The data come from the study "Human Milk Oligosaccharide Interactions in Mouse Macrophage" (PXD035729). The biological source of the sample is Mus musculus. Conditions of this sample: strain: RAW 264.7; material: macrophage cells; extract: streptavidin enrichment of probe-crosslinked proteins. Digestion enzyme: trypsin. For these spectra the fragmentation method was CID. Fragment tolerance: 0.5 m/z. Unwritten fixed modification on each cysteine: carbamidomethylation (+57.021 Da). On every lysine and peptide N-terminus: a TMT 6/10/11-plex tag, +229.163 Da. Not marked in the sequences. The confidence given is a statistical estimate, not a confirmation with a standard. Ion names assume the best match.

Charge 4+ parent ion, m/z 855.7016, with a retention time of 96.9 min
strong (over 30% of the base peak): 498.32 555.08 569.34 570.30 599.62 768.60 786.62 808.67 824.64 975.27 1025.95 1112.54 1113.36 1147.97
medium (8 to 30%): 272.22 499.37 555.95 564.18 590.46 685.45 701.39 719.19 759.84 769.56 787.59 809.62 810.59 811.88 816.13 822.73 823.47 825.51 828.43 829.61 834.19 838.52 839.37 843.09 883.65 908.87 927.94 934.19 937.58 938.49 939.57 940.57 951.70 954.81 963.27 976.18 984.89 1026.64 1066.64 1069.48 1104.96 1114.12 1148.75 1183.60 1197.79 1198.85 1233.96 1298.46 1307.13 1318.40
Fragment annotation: 272.22 [y(2) +PR]; 498.32 [y(4) +PE]; 569.34 [y(5) +A]; 808.67 [y(8) +PAA]; 937.58 [y(9) +E]; 1066.64 [y(10) +E]; 1112.54 [y(23)(2+)]; 1147.97 [y(24)(2+) +A]; 1233.96 [y(26)(2+) +TA]; 685.45 [b(5)]; 786.62 [b(6) +T]; 883.65 [b(7) +P]; 954.81 [b(8) +A]; 1197.79 [b(11) +TAA]; 599.62 [b(11)(2+)]; 975.27 [b(20)-H2O(2+)]; 1025.95 [b(21)-H2O(2+)]; 768.60 [b(6)-H2O or b(15)(2+)]; 499.37 [y(4)+i]; 570.30 [y(5)+i]; 787.59 [b(6)+i]; 809.62 [y(8)+i]; 938.49 [y(9)+i]; 1198.85 [b(11)+i]
Match: AVTIATPATAAPAAVSAATTTSAQEEPAAAPEPR
Confidence in the match: probable, 90%
Mods: only the fixed ones
Elemental formula: C144[13C]4H244N39[15N]O52
Explained intensity: 54%
Bond coverage: 12 of 33
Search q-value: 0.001
Organism: Mus musculus
Measured neutral mass: 3418.777 Da